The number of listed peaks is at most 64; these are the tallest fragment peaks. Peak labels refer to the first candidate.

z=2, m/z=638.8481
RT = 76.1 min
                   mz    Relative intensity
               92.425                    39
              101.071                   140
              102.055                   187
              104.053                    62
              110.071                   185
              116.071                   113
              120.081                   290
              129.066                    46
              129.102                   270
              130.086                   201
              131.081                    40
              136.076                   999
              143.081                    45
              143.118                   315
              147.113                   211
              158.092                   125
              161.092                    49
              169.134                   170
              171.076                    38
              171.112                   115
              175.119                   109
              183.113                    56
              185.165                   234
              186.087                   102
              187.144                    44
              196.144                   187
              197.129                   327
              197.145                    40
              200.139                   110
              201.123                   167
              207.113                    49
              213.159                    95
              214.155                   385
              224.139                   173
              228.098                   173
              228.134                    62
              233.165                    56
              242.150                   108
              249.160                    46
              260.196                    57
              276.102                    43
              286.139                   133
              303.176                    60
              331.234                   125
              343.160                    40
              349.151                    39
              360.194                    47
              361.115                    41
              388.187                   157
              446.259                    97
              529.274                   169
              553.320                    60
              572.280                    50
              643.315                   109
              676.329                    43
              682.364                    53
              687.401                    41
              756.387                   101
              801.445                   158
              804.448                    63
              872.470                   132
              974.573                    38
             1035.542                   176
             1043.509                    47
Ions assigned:
147.11  y1 +K
260.20  y2 +L
331.23  y3 +A
446.26  y4 +D
687.40  y6 +LQ
801.45  y7 +N
872.47  y8 +A
1035.54  y9 +Y
242.15  b2 +QL
129.10  y1-18
130.09  y1-17
224.14  b2-18
388.19  b3-17
572.28  b5-18
101.07  a1
214.16  a2
349.15  int. YAN
136.08  imm(Y)
Putative IDs:
#1 QLYANLQDALK (secure)
Modified residues: none; Precursor error: -0.5 ppm; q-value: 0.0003; Stretches of unproven order: Q1-L2, L6-Q7

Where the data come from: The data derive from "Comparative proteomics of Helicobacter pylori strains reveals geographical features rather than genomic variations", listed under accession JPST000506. Enzyme: trypsin.